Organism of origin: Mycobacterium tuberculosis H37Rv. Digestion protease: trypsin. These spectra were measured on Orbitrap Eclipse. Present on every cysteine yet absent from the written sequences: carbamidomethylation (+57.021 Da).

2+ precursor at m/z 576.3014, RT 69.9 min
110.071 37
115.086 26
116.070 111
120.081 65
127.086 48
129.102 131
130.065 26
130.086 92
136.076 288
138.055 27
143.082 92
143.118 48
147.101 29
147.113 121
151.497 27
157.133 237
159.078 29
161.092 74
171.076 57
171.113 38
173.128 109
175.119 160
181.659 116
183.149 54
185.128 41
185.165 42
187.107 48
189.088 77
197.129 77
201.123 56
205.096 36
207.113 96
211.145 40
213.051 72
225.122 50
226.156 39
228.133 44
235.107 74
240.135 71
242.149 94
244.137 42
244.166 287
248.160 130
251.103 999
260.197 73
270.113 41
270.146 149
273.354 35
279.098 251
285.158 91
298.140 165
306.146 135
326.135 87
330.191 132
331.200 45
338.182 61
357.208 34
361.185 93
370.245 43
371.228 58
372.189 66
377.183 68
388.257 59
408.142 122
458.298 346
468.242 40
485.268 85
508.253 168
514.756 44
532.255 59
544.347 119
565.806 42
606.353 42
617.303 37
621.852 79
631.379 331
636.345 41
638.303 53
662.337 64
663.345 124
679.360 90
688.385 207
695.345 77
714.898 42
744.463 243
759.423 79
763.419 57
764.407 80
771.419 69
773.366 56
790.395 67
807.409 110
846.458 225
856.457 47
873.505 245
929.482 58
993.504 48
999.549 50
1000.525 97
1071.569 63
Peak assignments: 147.113 (y1 +K) | 260.197 (y2 +I) | 388.257 (y3 +Q) | 544.347 (y5 +GV) | 631.379 (y6 +S) | 744.463 (y7 +L) | 873.505 (y8 +E) | 279.098 (b2 +DY) | 408.142 (b3 +E) | 129.102 (y1-H2O) | 130.086 (y1-NH3) | 370.245 (y3-H2O) | 371.228 (y3-NH3) | 251.103 (a2) | 285.158 (internal GVQ) | 372.189 (internal SGVQ) | 136.076 (imm(Y))
Assignment: DYELSGVQIK, probability 99%
Mods: none
Backbone bonds with an ion: 7 of 9
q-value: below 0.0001
Protein match: Steroid C26-monooxygenase (cyp125, P9WPP1)
Species: Mycobacterium tuberculosis
Neutral mass: 1150.588 Da